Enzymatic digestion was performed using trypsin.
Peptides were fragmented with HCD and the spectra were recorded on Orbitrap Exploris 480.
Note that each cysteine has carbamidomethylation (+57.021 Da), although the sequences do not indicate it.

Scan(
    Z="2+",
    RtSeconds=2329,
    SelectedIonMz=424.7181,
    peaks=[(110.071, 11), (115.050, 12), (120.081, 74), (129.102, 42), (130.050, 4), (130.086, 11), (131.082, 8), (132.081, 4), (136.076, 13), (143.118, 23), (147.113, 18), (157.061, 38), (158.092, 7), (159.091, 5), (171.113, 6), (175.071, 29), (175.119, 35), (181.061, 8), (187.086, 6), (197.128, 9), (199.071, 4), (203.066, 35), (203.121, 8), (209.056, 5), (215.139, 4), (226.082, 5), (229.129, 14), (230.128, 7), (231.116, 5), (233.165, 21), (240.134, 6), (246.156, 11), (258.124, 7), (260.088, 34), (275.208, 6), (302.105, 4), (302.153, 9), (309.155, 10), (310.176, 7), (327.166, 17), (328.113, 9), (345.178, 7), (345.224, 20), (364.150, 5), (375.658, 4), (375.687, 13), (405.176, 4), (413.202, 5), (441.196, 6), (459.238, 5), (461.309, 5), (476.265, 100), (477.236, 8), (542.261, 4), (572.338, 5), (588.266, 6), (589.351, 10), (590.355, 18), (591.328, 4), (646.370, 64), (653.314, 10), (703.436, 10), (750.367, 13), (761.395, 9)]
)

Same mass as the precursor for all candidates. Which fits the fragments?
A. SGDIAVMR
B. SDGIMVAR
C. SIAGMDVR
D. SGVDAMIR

B

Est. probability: 99%
Fragment ions: 175.119 is y1 +R; 246.156 is y2 +A; 345.224 is y3 +V; 476.265 is y4 +M; 589.351 is y5 +I; 646.370 is y6 +G; 761.395 is y7 +D; 203.066 is b2 +SD; 260.088 is b3 +G; 158.092 is y1-17; 229.129 is y2-17; 459.238 is y4-17; 175.071 is a2; 143.118 is int GI-28; 171.113 is int GI; 203.121 is int MV-28; 231.116 is int MV; 302.153 is int GIM